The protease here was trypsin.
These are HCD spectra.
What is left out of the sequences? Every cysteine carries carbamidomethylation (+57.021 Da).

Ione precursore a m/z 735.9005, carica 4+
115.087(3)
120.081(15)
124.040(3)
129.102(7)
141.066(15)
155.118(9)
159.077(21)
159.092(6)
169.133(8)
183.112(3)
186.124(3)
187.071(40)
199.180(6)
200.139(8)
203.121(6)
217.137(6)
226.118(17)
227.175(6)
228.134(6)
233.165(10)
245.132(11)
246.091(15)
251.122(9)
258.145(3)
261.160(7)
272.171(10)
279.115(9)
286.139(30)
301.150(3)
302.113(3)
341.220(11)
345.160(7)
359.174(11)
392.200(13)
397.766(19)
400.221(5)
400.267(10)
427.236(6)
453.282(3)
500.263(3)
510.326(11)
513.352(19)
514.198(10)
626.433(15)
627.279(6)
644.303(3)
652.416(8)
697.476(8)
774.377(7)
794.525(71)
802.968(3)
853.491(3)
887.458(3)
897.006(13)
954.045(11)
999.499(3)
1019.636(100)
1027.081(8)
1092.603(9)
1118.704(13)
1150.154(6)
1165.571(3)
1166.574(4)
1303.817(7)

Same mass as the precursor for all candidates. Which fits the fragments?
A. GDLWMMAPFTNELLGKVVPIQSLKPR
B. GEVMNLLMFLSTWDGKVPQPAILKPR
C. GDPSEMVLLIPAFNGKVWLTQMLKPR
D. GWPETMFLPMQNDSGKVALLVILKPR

B - GEVMNLLMFLSTWDGKVPQPAILKPR.

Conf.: firm, 99%
Fragment annotation:
1019.636 → y(9)
794.525 → y(7)
187.071 → b(2)
286.139 → b(3)
159.077 → a(2)
397.766 → y(7)^2
513.352 → y(4)
226.118 → internal PQ
626.433 → y(5)
120.081 → imm F
246.091 → internal MN
392.200 → internal LMF
1118.704 → y(10)
897.006 → y(16)^2
341.220 → internal NLL
359.174 → internal MNL
510.326 → y(9)^2
245.132 → internal LM
400.267 → y(3)
233.165 → y(6)^3
514.198 → b(5)-NH3
272.171 → y(2)
251.122 → internal MF-CO
279.115 → internal MF
1092.603 → y(19)^2
200.139 → internal NL-CO
697.476 → y(6)
652.416 → y(12)^2
1027.081 → y(18)^2
345.160 → internal VMN
1303.817 → y(12)
261.160 → internal FL
228.134 → internal NL
159.092 → imm W
227.175 → internal LL
217.137 → internal LM-CO
627.279 → b(6)-NH3
199.180 → internal LL-CO
400.221 → internal DGKV
258.145 → a(3)
802.968 → y(14)^2
186.124 → internal GK
644.303 → b(6)
853.491 → y(15)^2
301.150 → internal DGK
302.113 → internal WD
453.282 → y(8)-NH3^2